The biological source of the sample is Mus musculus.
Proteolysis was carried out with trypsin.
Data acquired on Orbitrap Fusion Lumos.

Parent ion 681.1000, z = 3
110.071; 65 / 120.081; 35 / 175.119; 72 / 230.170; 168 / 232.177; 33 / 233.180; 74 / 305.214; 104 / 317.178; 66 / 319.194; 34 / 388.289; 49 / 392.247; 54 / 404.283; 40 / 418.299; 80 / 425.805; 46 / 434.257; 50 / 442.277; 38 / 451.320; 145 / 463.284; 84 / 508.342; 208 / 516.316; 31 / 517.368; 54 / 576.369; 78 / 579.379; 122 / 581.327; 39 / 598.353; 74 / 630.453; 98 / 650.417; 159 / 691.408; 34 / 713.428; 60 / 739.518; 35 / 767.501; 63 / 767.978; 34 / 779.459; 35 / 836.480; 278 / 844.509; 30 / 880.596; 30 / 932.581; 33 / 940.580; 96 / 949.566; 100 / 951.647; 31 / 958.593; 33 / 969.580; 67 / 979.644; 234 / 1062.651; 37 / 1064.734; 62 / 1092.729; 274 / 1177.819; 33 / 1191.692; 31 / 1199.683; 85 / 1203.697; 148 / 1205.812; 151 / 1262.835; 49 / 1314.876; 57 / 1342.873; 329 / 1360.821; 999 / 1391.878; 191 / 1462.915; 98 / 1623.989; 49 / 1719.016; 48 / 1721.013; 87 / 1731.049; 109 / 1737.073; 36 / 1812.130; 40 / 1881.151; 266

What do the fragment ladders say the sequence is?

The precursor has m/z 681.1000 and charge 3+, which gives a neutral mass of 2040.278 Da.

Here is the y series, read from the C-terminus and starting from water plus a proton (19.018):
y1 451.320: +432.302 = K(+304.21)
y2 508.342: +57.022 = G
y3 579.379: +71.037 = A
y4 650.417: +71.038 = A
y5 779.459: +129.042 = E
y6 836.480: +57.021 = G
y7 949.566: +113.086 = L/I
y8 1062.651: +113.085 = L/I
y9 1191.692: +129.041 = E
y10 1623.989: +432.297 = K(+304.21)
What is left from the last y ion to MH+: 417.30 = L/I with the terminal +304.21

b-ion series, N-terminus onward, starting at 1.007 (a proton):
b1 418.299: +417.292 = L/I with the terminal +304.21
b3 979.644: +561.345 = a gap consistent with E + K(+304.21)
b4 1092.729: +113.085 = L/I
b5 1205.812: +113.083 = L/I
b6 1262.835: +57.023 = G
b7 1391.878: +129.043 = E
b8 1462.915: +71.037 = A
The gap from the last b ion to the whole peptide (MH+, less water) is 560.36, which corresponds to a gap consistent with K(+304.21) + Q

[+304.2071]-LK[+304.2071]ELIGEAAGK[+304.2071] matches; calculated mass 2040.276 Da. These steps cannot tell L from I.

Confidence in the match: near certain
Annotated peaks: 305.214 -> cleaved tag; 418.299 -> b(1); 425.805 -> b(2)++; 451.320 -> y(1); 508.342 -> y(2); 579.379 -> y(3); 650.417 -> y(4); 779.459 -> y(5); 836.480 -> y(6); 949.566 -> y(7); 951.647 -> a(3); 979.644 -> b(3); 1062.651 -> y(8); 1064.734 -> a(4); 1092.729 -> b(4); 1177.819 -> a(5); 1191.692 -> y(9); 1205.812 -> b(5); 1262.835 -> b(6); 1391.878 -> b(7); 1462.915 -> b(8); 1623.989 -> y(10)